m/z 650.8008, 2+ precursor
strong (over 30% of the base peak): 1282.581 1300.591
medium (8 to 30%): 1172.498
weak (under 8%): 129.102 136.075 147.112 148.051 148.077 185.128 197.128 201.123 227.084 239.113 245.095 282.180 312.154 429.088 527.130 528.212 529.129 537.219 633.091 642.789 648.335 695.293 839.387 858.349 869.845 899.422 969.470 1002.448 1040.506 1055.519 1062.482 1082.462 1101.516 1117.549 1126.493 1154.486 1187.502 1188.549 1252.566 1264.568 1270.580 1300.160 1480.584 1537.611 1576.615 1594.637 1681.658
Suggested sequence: LSEIDVSSEGVK and a calcium ion in place of two protons (+37.947 Da), position not fixed by the fragments
How sure: 40%
Fragment assignments:
y1-H2O: 129.102
y1: 147.112
b2: 201.123
b3-H2O: 312.154
y8: 858.349
y10-H2O: 1082.462
a11: 1126.493
b11: 1154.486
y11: 1187.502
parent: 1300.591

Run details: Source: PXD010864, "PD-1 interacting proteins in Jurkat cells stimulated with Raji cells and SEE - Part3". Sample: Homo sapiens. Sample conditions: strain: Jurkat T cells with Raji B cells; material: cell lysate; extract: Strep-Tactin affinity purification of PD-1 complexes. Cleavage enzyme: trypsin. Spectra from Orbitrap Fusion Lumos. Multiply charged fragments may be listed at their singly charged m/z, since the data were charge-deconvoluted.